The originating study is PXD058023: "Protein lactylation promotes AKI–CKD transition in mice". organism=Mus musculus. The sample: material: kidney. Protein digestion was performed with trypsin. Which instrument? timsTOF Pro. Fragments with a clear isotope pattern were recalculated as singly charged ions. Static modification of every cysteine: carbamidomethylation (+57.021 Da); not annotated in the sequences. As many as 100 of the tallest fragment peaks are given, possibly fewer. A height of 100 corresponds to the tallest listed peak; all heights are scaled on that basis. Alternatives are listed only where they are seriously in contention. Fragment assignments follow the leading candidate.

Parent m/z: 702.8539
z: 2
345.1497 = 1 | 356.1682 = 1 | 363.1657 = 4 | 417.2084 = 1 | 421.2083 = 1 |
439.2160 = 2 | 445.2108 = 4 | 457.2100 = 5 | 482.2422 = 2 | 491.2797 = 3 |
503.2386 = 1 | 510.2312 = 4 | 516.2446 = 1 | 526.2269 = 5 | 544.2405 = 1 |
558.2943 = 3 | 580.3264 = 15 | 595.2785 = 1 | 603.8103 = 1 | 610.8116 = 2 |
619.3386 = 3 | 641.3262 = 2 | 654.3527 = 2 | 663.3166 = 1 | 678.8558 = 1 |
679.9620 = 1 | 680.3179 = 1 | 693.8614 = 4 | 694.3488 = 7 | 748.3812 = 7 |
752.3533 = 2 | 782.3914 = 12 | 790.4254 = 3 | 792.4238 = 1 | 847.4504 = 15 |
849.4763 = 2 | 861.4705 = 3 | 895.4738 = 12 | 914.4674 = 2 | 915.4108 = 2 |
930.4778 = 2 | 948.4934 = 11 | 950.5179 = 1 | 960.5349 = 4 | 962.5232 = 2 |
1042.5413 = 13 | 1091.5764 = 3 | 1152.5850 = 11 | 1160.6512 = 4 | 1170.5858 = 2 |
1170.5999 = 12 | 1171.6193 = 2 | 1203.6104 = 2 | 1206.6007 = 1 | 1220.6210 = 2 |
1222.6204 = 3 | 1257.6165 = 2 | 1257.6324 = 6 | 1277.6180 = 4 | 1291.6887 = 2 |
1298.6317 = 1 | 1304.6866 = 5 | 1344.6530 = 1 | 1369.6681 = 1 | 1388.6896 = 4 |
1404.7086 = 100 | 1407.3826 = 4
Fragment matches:
439.2160 y3 +EYK
782.3914 y5 +EK[hydroxyisobutyryl]
895.4738 y6 +L
1042.5413 y7 +F
1170.5999 y8 +Q
1257.6324 y9 +S
363.1657 b3 +FSQ
510.2312 b4 +F
752.3533 b6 +LE
421.2083 y3-H2O
1152.5850 y8-H2O
345.1497 b3-H2O
1404.7086 parent
Putative peptide: FSQFLEK[hydroxyisobutyryl]EYK
ID confidence: very likely
Modified residues: hydroxyisobutyrylation on K7
Monoisotopic mass: 1403.6973 Da
Error: -2.9 ppm
Explained intensity: 52%
From protein: Glycogen phosphorylase, liver form (Pygl, Q9ET01)
Neutral mass: 1403.693 Da
Residues the ladder does not order: E8-K10